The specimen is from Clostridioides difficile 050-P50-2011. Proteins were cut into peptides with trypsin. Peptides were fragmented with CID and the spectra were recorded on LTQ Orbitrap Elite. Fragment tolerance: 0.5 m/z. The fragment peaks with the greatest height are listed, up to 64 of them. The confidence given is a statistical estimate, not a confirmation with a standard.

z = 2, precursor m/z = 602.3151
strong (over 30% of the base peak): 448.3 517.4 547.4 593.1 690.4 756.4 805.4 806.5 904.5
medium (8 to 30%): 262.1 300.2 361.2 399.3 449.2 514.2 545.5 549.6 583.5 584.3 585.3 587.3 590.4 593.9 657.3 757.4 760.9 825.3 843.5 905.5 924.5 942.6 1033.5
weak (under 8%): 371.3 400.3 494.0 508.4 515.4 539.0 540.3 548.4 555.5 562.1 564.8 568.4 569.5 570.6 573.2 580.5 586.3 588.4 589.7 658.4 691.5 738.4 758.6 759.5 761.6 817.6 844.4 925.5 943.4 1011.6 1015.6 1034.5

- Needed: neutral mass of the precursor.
  That works out to 1202.616 Da: (m/z − 1.00728) × 2.

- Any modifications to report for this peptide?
  Yes, namely methylation on E6.

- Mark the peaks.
  262.1: y2, 300.2: b3, 361.2: y3, 371.3: a4, 399.3: b4, 400.3: b4 isotope, 448.3: y4, 449.2: y4 isotope, 514.2: b5, 517.4: y9^2, 547.4: y5, 548.4: y5 isotope, 593.1: parent-H2O^2, 657.3: b6, 658.4: b6 isotope, 690.4: y6, 691.5: y6 isotope, 738.4: b7-H2O, 756.4: b7, 757.4: b7 isotope, 805.4: y7, 806.5: y7 isotope, 843.5: b8, 844.4: b8 isotope, 904.5: y8, 905.5: y8 isotope, 924.5: b9-H2O, 925.5: b9-H2O isotope, 942.6: b9, 943.4: b9 isotope, 1011.6: b10-H2O, 1015.6: y9-H2O, 1033.5: y9, 1034.5: y9 isotope

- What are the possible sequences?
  {"GLEVDE(me)VSVSR": 0.90}

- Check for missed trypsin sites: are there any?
  No.

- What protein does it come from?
  Magnesium-transporting ATPase, P-type 1 (mgtB, A0A9X8RMH2), residues 48 to 58 (not unique: other genes encoding it, 1).

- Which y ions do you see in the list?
  y2, y3, y4, y5, y6, y7, y8 and y9.

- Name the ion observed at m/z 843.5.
  Peak m/z 843.5 -> b8: the first 8 residues (GLEVDEVS), charge 1+.